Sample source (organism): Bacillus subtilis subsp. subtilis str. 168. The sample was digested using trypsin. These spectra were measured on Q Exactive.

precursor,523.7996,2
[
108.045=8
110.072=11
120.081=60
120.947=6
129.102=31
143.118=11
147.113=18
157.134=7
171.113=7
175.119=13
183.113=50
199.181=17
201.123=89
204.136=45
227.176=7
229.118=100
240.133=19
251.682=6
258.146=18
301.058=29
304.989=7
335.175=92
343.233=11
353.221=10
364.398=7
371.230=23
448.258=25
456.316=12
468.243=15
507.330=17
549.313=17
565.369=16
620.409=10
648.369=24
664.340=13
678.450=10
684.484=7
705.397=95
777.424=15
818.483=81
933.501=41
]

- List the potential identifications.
  LDLGSLIMGK, probability 99%

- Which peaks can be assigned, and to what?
    129.102 y1-H2O
  143.118 internal LG-CO
  147.113 y1
  171.113 internal LG
  199.181 internal LI-CO
  201.123 a2
  204.136 y2
  227.176 internal LI
  229.118 b2
  240.133 internal LGS-H2O
  258.146 internal LGS
  335.175 y3
  371.230 internal LGSL
  448.258 y4
  468.243 b5-H2O
  648.369 y6
  705.397 y7
  818.483 y8
  933.501 y9

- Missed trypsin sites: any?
  No, none.

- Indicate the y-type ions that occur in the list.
  y1, y2, y3, y4, y6, y7, y8 and y9.

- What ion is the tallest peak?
  The m/z 229.118 peak is b2, meaning the first 2 residues (LD), charge 1+.